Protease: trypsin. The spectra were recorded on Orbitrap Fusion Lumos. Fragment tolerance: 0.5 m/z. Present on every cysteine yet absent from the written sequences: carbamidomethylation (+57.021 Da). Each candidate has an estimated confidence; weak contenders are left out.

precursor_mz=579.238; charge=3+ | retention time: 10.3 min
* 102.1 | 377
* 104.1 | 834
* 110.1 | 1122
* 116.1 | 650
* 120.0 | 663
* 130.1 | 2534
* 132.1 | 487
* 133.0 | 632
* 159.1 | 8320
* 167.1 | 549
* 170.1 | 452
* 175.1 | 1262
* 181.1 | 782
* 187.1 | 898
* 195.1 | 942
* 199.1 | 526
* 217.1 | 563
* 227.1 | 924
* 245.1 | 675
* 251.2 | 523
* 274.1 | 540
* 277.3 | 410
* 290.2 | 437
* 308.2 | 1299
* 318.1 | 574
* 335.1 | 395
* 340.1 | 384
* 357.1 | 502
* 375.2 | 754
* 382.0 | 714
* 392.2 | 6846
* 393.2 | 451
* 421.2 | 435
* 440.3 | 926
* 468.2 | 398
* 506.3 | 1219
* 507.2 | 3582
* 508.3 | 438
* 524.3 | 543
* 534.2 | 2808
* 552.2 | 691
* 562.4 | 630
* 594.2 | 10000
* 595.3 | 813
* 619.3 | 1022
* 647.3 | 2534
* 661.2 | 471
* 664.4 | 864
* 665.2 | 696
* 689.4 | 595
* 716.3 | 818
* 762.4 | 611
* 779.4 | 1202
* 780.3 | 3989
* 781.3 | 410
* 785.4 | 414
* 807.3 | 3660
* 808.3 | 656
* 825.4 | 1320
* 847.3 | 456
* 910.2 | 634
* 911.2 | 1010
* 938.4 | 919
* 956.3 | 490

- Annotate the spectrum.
  175.1 is y(1) +R | 335.1 is y(2) +C | 392.2 is y(3) +G | 507.2 is y(4) +D | 594.2 is y(5) +S | 780.3 is y(6) +W | 911.2 is y(7) +M | 661.2 is y(10)++ +HLC | 245.1 is b(2) +ED | 552.2 is b(5) +LGH | 825.4 is b(7) +LC | 318.1 is y(2)-NH3 | 375.2 is y(3)-NH3 | 762.4 is y(6)-H2O | 227.1 is b(2)-H2O | 340.1 is b(3)-H2O | 534.2 is b(5)-H2O | 647.3 is b(6)-H2O | 938.4 is b(8)-H2O | 102.1 is a(1) | 217.1 is a(2) | 524.3 is a(5) | 104.1 is M immonium | 110.1 is H immonium | 159.1 is W immonium | 393.2 is y(3) isotope | 508.3 is y(4) isotope | 595.3 is y(5) isotope

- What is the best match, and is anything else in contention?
  EDLGHLCMWSDGCR
Confidence in the match: 99%

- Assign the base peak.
  m/z 594.2 represents y(5), namely the last 5 residues (SDGCR), charge 1+.

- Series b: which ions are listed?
  b2, b5 and b7.